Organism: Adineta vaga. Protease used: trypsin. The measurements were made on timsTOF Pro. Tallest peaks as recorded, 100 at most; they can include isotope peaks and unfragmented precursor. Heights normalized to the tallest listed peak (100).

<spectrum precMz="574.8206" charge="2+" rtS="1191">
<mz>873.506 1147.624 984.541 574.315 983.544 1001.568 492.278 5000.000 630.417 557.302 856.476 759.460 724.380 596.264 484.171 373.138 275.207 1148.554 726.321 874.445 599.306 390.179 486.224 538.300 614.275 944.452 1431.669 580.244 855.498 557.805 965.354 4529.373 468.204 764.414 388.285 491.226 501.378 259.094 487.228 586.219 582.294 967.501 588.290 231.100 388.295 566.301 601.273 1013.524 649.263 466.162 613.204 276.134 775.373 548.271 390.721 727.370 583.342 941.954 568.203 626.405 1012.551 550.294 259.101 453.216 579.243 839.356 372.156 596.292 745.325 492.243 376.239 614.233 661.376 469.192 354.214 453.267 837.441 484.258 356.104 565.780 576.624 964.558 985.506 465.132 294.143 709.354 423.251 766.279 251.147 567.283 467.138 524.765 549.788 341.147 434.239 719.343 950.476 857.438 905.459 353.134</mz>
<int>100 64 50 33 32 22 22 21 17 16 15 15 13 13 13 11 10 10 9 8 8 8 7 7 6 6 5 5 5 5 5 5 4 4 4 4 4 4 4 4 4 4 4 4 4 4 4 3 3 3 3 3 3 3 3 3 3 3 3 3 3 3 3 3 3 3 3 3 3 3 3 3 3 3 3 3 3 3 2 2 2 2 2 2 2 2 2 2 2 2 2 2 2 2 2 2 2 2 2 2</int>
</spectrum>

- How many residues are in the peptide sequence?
  Residues: 9.

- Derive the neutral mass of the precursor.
  1147.627 Da; that is (m/z − 1.00728) times 2.

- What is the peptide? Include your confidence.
    FQNEELLKK (99%)

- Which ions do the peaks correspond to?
    873.51 y7
  984.54 y8-NH3
  983.54 y8-H2O
  1001.57 y8
  492.28 y8-H2O²⁺
  630.42 y5
  856.48 y7-NH3
  759.46 y6
  373.14 internal NEE
  275.21 y2
  874.45 b7
  390.18 b3
  486.22 internal NEEL
  855.50 y7-H2O
  501.38 y4
  259.09 internal EE
  487.23 internal NEEL isotope
  231.10 internal EE-CO
  388.30 y3
  566.30 precursor-NH3²⁺
  276.13 b2
  985.51 b8-NH3

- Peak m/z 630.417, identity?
  Peak m/z 630.417 -> y5: the last 5 residues (ELLKK), charge 1+.

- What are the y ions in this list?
  y2, y3, y4, y5, y6, y7 and y8.

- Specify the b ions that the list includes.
  b2, b3 and b7.

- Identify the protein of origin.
  Uncharacterized protein (EDS130_LOCUS19396, A0A814NAR1, Adineta ricciae), residues 155 to 163 (shared; other genes: 6).